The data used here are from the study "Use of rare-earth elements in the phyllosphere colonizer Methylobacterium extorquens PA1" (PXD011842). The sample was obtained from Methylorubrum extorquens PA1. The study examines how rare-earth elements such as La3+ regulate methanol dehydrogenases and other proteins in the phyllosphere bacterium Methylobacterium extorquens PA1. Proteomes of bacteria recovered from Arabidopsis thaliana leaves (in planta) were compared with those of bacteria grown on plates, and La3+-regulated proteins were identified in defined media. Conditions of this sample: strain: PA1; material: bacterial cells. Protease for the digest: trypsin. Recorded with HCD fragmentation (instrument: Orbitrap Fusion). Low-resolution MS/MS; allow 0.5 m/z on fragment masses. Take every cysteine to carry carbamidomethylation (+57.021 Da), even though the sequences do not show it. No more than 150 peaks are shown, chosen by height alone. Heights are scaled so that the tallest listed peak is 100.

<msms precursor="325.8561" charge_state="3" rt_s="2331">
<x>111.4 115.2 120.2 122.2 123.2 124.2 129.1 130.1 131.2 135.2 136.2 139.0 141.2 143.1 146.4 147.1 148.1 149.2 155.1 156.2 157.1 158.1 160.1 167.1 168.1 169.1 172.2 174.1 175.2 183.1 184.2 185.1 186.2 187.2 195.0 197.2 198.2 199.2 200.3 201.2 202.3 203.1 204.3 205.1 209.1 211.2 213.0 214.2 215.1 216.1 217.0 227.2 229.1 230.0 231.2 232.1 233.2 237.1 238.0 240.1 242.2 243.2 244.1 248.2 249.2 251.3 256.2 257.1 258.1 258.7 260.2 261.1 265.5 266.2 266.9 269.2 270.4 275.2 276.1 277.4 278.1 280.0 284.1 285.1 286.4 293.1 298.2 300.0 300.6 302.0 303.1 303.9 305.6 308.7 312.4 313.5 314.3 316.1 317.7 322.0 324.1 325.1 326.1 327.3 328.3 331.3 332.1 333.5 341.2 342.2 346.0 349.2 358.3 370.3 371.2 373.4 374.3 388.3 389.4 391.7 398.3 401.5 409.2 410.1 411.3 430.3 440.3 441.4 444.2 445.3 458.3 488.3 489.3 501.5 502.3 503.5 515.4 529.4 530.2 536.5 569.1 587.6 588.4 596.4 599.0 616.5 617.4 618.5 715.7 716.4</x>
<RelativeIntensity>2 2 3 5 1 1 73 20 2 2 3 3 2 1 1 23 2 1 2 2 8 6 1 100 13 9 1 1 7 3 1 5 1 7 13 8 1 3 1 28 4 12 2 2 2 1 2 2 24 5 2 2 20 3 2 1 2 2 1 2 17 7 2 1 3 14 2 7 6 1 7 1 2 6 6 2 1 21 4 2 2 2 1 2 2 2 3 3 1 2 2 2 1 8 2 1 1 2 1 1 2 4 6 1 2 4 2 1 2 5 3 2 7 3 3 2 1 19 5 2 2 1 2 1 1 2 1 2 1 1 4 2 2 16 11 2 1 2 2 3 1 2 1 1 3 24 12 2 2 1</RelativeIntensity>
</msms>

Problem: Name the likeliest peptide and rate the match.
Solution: EMVDLLKK
How sure: near certain, 99%

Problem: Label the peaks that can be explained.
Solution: y1 +K = 147.1, y2 +K = 275.2, y3 +L = 388.3, y4 +L = 501.5, y4^2 = 251.3, y5 +D = 616.5, y5^2 = 308.7, y1-H2O = 129.1, y3-H2O = 370.3, b4-H2O^2 = 229.1, y3 M+1 = 389.4, y5 M+1 = 617.4